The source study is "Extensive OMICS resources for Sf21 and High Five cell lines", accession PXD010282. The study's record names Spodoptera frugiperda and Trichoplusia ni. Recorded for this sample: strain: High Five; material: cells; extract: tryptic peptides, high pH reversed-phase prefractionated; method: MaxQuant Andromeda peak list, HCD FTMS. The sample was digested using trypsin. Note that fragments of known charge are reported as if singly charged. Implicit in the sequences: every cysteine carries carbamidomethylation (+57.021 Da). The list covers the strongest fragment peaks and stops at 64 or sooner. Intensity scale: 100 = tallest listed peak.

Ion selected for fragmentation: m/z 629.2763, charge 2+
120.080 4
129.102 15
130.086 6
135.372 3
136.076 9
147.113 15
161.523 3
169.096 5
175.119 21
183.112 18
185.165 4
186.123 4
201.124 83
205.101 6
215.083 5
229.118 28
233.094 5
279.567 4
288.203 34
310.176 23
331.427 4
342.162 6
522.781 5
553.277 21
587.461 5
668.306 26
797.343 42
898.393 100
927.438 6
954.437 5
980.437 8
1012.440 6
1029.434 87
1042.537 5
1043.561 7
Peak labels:
* 898.393 = y7
* 1029.434 = y8
* 201.124 = a2
* 797.343 = y6
* 229.118 = b2
* 668.306 = y5
* 310.176 = y2
* 553.277 = y4
* 147.113 = y1
* 129.102 = y1-H2O
* 136.076 = imm Y
* 205.101 = MT-CO internal
* 130.086 = y1-NH3
* 233.094 = MT internal
* 215.083 = MT-H2O internal
Top candidate: EVMTEDGWYK
Conf.: 99%
Also possible: n/a
Modified residues: none; Chemical formula: C56H80N12O19S; Protein: 4-coumarate--CoA ligase 1-like (LOC113495823, A0A7E5VQL8); Location: 439-448; Residues whose order the peaks leave open: E1-V2, G7-W8